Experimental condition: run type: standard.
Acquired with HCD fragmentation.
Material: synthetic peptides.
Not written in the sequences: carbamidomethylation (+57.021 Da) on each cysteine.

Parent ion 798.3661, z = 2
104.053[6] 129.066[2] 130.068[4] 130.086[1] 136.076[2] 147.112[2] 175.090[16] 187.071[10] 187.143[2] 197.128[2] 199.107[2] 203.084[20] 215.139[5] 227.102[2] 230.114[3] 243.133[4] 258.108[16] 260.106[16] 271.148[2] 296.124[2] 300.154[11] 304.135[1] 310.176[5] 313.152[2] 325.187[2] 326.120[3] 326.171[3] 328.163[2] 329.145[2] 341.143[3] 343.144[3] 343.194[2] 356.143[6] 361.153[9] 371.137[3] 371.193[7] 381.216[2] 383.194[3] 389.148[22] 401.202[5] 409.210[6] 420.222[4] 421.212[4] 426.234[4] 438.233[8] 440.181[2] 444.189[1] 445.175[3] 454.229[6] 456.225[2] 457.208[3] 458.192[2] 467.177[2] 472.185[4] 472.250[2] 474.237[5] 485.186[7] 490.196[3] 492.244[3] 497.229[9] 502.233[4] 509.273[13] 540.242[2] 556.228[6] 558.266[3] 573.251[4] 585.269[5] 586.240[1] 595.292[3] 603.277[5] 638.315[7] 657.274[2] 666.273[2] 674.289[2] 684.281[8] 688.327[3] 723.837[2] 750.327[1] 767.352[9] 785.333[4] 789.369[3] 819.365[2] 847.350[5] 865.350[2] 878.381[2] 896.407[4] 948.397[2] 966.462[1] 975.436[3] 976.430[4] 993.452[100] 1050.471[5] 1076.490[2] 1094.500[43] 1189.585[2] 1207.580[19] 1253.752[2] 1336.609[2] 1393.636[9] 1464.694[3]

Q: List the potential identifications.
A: MAGELTPEEEAQYK (99%)

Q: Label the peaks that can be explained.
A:
104.053,imm M
129.066,AG internal
130.086,y1-NH3
136.076,imm Y
147.112,y1
175.090,a2
187.071,GE internal
187.143,LT-CO internal
197.128,LT-H2O internal
199.107,TP internal
203.084,b2
215.139,LT internal
227.102,PE internal
243.133,EL internal
258.108,AGE internal
260.106,b3
300.154,GEL internal
310.176,y2
329.145,EAQ internal
356.143,PEE internal
361.153,a4
371.137,b4-H2O
371.193,AGEL internal
389.148,b4
401.202,GELT internal
420.222,y3-H2O
421.212,y3-NH3
438.233,y3
474.237,a5
485.186,PEEE internal
492.244,y4-NH3
497.229,y8++
502.233,b5
509.273,y4
556.228,PEEEA internal
585.269,b6-H2O
595.292,y10-H2O++
603.277,b6
638.315,y5
684.281,PEEEAQ internal
688.327,y12-H2O++
723.837,y13-H2O++
750.327,y6-NH3
767.352,y6
789.369,precursor-H2O++
878.381,y7-H2O
896.407,y7
975.436,y8-H2O
976.430,y8-NH3
993.452,y8
1076.490,y9-H2O
1094.500,y9
1189.585,y10-H2O
1207.580,y10
1336.609,y11
1393.636,y12
1464.694,y13